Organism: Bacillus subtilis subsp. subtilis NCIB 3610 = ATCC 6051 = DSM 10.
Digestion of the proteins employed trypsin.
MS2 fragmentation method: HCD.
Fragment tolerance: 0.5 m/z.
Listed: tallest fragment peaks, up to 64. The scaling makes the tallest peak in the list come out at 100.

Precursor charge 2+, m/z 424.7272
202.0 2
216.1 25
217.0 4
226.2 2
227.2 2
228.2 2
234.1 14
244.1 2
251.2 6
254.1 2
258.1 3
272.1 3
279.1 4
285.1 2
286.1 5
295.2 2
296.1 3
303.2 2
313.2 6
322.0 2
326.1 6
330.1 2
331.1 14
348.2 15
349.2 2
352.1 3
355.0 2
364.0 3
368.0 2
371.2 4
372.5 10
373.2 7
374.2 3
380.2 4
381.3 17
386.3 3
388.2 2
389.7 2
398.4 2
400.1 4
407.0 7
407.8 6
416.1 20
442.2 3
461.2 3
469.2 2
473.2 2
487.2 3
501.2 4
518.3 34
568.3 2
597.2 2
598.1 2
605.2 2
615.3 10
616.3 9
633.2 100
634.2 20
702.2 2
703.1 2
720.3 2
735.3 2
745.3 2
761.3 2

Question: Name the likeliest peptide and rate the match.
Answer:
#1 SKDGINSK (prob. 99%)

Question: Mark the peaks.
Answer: y2 at 234.1, y3 at 348.2, y4 at 461.2, y5 at 518.3, y6 at 633.2, y7²⁺ at 381.3, b2 at 216.1, b3 at 331.1, b4 at 388.2, b6 at 615.3, b3-H2O at 313.2, b4-NH3 at 371.2, b6-H2O at 597.2, y6 M+1 at 634.2

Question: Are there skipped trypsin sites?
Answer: 1: after K2.

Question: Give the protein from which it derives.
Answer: Uncharacterized protein YtxH (ytxH, P40780), residues 2 to 9.